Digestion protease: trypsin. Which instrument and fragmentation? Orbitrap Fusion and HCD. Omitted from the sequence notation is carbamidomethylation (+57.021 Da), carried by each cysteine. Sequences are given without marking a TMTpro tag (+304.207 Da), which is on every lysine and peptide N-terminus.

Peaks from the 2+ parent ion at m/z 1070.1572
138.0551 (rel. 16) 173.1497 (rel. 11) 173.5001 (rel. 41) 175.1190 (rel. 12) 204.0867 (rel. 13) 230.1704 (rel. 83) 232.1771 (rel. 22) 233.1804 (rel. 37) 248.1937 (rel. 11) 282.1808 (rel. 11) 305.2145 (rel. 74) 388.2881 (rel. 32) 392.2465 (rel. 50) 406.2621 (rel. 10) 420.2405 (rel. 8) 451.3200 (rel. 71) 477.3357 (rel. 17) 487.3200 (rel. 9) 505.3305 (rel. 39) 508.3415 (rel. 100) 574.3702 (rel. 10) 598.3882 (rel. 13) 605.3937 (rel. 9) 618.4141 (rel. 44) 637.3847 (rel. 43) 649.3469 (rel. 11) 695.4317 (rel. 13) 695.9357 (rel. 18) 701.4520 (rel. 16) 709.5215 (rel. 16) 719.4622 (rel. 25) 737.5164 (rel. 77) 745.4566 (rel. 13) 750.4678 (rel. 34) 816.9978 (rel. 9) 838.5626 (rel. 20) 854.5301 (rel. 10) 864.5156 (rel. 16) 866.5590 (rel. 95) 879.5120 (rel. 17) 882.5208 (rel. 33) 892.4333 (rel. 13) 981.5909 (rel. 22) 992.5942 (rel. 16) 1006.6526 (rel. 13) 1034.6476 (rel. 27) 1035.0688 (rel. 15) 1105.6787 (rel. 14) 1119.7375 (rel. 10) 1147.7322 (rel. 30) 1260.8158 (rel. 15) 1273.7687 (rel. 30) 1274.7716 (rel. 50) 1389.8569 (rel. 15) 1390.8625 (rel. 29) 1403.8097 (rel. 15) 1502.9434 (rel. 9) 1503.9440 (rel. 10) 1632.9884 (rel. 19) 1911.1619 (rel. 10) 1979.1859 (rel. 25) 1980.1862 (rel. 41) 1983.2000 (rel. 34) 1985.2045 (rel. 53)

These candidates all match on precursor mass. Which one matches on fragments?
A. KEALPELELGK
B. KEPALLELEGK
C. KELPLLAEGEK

The answer is B, KEPALLELEGK. Matched b and y fragment ions: 12 for A, 17 for B and 6 for C.

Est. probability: 0.90
Annotated peaks: 282.1808 internal-PAL, 305.2145 intact tag, 451.3200 y1, 508.3415 y2, 574.3702 b5++, 637.3847 y3, 695.4317 b7++, 695.9357 b7++ iso1, 709.5215 a1, 737.5164 b1, 750.4678 y4, 838.5626 a2, 866.5590 b2, 879.5120 y5, 992.5942 y6, 1006.6526 a4, 1034.6476 b4, 1105.6787 y7, 1119.7375 a5, 1147.7322 b5, 1260.8158 b6, 1273.7687 y9, 1389.8569 b7, 1502.9434 b8, 1503.9440 b8 iso1